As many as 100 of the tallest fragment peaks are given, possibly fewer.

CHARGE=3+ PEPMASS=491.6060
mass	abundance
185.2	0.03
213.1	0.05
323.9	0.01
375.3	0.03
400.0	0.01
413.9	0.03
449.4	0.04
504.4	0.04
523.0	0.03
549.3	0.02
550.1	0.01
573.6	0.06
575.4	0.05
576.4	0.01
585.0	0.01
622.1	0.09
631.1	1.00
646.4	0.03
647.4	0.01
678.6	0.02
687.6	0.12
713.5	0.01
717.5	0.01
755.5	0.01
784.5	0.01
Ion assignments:
523.0	y11 2+
573.6	y12 2+
631.1	y13 2+
687.6	y14 2+
213.1	b2
622.1	y13-H2O 2+
185.2	a2
Proposed sequence: VLDTGAAVADKVADK (prob. 0.80); else something unlisted (prob. 0.20)

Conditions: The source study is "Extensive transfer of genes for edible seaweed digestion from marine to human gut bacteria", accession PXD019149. Sample organism: Bacteroides thetaiotaomicron. Conditions of this sample: strain: 3731. The sample was digested using trypsin. MS/MS on LTQ Orbitrap Classic, fragmentation by CID. Fragments were measured at unit resolution, so match them within 0.5 m/z.